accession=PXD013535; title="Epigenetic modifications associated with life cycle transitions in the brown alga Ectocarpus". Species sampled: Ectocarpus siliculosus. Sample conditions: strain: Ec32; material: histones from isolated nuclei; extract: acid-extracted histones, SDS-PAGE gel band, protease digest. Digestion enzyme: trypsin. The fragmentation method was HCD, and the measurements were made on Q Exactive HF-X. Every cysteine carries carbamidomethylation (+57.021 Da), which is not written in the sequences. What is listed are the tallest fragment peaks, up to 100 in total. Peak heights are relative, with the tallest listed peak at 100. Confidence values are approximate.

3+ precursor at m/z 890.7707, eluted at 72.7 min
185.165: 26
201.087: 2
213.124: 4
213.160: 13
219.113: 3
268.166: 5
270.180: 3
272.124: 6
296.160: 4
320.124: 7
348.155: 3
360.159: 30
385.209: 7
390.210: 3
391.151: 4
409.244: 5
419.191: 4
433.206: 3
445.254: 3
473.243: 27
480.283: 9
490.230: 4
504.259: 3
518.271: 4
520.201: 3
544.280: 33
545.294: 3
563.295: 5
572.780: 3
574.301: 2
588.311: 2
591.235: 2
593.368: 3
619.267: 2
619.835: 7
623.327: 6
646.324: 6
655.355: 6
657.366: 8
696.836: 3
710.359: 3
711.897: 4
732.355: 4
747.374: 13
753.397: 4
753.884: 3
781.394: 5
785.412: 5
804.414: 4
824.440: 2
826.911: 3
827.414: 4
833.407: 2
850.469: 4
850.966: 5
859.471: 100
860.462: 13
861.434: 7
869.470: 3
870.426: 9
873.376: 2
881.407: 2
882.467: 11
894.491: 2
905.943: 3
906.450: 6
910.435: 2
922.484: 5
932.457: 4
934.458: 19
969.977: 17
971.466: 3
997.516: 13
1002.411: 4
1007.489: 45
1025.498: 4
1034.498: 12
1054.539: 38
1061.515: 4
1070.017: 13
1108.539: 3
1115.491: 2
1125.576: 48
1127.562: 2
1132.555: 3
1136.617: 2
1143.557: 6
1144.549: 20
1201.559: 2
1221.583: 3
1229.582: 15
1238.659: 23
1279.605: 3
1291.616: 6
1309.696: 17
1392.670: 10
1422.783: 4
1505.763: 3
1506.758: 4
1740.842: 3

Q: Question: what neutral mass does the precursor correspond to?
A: With 1.00728 as the proton mass, (m/z − 1.00728) × 3 = 2669.290 Da.

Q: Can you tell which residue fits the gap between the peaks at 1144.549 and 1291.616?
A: The observed gap, 147.067, agrees with the residue mass of phenylalanine (F), 147.068.

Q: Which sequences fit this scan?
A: IVGDFAEAGASFITFHPEASPHVDR
Probability correct: 0.99
Alternatives: none close

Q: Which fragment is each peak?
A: {"185.165": "a_2", "213.160": "b_2", "270.180": "b_3", "272.124": "internal VGD", "320.124": "internal GDF", "348.155": "internal FAE", "385.209": "b_4", "419.191": "internal VGDF", "572.780": "y_10++", "623.327": "y_5", "696.836": "y_12++", "710.359": "y_6", "732.355": "b_7", "781.394": "y_7", "826.911": "y_14++", "827.414": "y_14++ iso1", "861.434": "y_15-H2O++", "870.426": "y_15++", "905.943": "y_16++", "906.450": "y_16++ iso1", "910.435": "y_8", "934.458": "y_17++", "969.977": "y_18++", "1007.489": "y_9", "1025.498": "y_19-H2O++", "1034.498": "y_19++", "1061.515": "y_20-NH3++", "1070.017": "y_20++", "1132.555": "b_22-H2O++", "1143.557": "y_21++", "1144.549": "y_10", "1229.582": "y_23++", "1291.616": "y_11", "1392.670": "y_12", "1505.763": "y_13", "1506.758": "y_13 iso1"}

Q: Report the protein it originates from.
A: Ribulose-phosphate 3-epimerase (RPE, D8LBH8), residues 124 to 148.